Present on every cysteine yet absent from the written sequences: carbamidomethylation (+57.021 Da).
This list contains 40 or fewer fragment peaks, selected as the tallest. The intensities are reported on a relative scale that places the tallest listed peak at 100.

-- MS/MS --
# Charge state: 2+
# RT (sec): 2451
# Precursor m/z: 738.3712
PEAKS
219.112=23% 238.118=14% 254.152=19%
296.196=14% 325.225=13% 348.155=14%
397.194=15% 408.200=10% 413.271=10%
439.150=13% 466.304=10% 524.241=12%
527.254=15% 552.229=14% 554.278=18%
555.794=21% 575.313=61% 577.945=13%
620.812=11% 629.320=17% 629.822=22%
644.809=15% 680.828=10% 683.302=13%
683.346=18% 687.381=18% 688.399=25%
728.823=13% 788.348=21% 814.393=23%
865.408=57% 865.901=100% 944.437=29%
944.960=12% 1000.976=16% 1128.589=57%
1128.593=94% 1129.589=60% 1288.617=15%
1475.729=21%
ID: FAEPDDLIETVAR (90%)
Molecular formula: C65H102N16O23
Theoretical neutral mass: 1474.7304 Da
Mass error: -1.7 ppm
Explained intensity: 38%
Bond coverage: 4 of 12
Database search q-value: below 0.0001
Protein match: D-erythrulose 1-phosphate 3-epimerase (eryC, Q2YIQ3)
Location: 16-28
Taxon: Brucella abortus
Measured neutral mass: 1474.728 Da
Residues the ladder does not order: F1-A2, P4-L7, E9-R13
Explained peaks: b2 = 219.112; b3 = 348.155; int PDDLI = 554.278; y10-H2O++ = 555.794; y5 = 575.313; y11-NH3++ = 620.812; y11++ = 629.320; y11++ isotope = 629.822; y6 = 688.399; b7 = 788.348; y10 = 1128.589; y10 isotope = 1129.589; precursor = 1475.729

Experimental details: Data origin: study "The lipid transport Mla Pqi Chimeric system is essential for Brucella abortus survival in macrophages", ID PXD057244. Sample species: Brucella abortus. Conditions of this sample: material: cell lysate; extract: Strep-tag affinity pull-down of MpcA (MagStrep XT beads). Protease for the digest: trypsin. Acquisition was done on timsTOF Pro.